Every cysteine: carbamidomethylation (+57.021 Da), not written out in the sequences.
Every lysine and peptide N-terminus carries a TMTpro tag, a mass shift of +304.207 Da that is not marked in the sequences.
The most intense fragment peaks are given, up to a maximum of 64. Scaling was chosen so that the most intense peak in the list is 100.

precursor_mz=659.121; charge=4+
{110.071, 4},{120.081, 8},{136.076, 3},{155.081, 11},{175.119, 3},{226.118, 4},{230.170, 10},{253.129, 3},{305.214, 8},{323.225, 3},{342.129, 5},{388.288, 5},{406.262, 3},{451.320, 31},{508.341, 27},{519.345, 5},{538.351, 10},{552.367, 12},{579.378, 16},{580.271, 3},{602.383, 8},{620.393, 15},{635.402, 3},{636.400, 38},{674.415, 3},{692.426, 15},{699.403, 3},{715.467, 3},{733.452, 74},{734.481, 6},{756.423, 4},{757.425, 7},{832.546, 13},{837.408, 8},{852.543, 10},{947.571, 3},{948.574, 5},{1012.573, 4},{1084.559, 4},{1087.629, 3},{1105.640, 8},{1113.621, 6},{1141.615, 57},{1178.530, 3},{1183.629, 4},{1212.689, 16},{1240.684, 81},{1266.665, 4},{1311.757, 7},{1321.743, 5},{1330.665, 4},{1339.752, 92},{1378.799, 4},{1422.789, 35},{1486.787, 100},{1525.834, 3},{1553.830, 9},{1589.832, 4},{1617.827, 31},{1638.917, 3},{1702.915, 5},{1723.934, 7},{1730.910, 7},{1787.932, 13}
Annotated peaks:
155.081	internal PG
226.118	internal PGA
305.214	intact tag
451.320	y1+
508.341	y2+
579.378	y3+
636.400	y4+
733.452	y5+
852.543	b2+
1012.573	b3+
1113.621	a4+
1141.615	b4+
1212.689	a5+
1240.684	b5+
1311.757	a6+
1321.743	b6-H2O+
1339.752	b6+
1486.787	b7+
1553.830	b8-CH4SO+
1589.832	a8+
1617.827	b8+
1702.915	a9+
1723.934	b10-CH4SO+
1730.910	b9+
1787.932	b10+
Match: KDCEVVM(ox)MIGLPGAGK
Estimated probability: 0.90
Not ruled out: KDCEVVMM(ox)IGLPGAGK - 0.10
Elemental formula: C96[13C]21H200N22[15N]6O32S3; Calculated monoisotopic mass: 2632.4572 Da; Share of listed intensity explained: 72%; Species: Mus musculus; Order not shown by the fragments: K1-D2
Probable second peptide in the scan: TLTIVDTGIGM(ox)TK, 3+, precursor 658.72. Ions: b2+ 519.345, y2+ 552.367, b3+ 620.393, y3+ 699.403, y4+ 756.423, b5+ 832.546, b6+ 947.571, b8+ 1105.640, b11+ 1422.789

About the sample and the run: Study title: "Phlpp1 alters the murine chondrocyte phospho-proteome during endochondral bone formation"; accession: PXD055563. The biological material was derived from Mus musculus. The sample: material: chondrocytes; extract: total protein (unenriched); fraction: 01. The proteins underwent trypsin digestion. Measurements were performed with Orbitrap Fusion Lumos as the instrument.